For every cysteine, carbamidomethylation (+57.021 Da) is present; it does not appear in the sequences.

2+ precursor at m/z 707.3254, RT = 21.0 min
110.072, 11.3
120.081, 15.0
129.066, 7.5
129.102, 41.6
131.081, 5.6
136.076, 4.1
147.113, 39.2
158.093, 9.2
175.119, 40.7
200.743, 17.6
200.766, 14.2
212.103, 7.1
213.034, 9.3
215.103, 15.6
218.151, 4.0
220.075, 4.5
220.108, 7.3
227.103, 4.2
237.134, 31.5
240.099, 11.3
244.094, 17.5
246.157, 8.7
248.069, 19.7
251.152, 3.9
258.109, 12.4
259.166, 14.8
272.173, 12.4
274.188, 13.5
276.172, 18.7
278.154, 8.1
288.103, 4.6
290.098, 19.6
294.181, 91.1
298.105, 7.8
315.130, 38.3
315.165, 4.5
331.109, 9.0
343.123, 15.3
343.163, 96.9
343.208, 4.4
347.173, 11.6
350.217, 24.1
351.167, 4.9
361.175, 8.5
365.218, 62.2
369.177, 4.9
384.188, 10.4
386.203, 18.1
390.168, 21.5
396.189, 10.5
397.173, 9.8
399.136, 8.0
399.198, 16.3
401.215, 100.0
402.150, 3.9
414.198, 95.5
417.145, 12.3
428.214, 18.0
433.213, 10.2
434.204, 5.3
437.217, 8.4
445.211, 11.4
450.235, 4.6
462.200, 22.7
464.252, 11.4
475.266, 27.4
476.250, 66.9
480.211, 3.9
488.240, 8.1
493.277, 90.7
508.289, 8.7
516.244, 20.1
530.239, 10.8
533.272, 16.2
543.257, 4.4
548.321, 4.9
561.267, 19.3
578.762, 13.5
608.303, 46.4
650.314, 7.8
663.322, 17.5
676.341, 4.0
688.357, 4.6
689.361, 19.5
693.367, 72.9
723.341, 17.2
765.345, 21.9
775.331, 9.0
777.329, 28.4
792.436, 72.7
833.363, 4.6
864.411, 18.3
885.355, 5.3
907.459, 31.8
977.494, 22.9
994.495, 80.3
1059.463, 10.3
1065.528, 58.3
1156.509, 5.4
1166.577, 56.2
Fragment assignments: 136.08 [imm(Y)] | 158.09 [y1-NH3] | 175.12 [y1] | 220.08 [a2] | 246.16 [y2] | 248.07 [b2] | 331.11 [b3-H2O] | 402.15 [b4-H2O] | 508.29 [y4] | 533.27 [y10²⁺] | 676.34 [y6-NH3] | 693.37 [y6] | 792.44 [y7] | 907.46 [y8] | 994.50 [y9] | 1065.53 [y10] | 1166.58 [y11]
Interpretation: SCTASDVGQYVAR (99%)
Modifications: only the fixed ones
Chemical formula: C57H92N18O22S
Bond coverage: 9 of 12
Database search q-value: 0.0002
From protein: non-specific serine/threonine protein kinase (LOC409821, A0A7M7KXL5)
Species: Apis mellifera
Neutral mass: 1412.636 Da
Stretches of unproven order: S1-C2, G8-Q9, Y10-V11

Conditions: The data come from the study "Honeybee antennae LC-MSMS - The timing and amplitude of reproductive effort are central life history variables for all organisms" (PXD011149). The origin of the sample is Apis mellifera. Protease: trypsin. Data acquired on Q Exactive.